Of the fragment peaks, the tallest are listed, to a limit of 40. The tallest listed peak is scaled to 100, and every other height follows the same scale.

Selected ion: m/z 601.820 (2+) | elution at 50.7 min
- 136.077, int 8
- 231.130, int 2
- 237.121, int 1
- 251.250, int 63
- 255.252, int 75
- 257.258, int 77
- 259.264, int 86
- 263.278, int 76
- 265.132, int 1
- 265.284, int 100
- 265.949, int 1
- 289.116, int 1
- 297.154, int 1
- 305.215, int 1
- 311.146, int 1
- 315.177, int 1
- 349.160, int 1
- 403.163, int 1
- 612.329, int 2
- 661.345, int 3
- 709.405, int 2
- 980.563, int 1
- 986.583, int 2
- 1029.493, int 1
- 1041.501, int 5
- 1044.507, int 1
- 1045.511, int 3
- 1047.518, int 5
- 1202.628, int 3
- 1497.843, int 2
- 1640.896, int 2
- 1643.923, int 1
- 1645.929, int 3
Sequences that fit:
  [TMTpro]-SGYLSSER | 60%
Peak assignments: 612.329 is b3, 1202.628 is precursor, 136.077 is immonium Y, 305.215 is tag ion

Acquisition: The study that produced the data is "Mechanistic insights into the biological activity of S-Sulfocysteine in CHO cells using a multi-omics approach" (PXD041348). Taxon: Cricetulus griseus. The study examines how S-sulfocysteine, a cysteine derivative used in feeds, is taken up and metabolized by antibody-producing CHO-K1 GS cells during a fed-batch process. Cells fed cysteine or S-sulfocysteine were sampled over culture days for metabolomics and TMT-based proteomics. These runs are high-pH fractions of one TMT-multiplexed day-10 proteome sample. Conditions of this sample: run type: fraction series; strain: CHO-K1 GS; material: cells; extract: tryptic peptides, high pH reversed-phase fraction; fraction: fraction 2. The digesting enzyme was trypsin. The mass spectrometer used for acquisition was timsTOF Pro.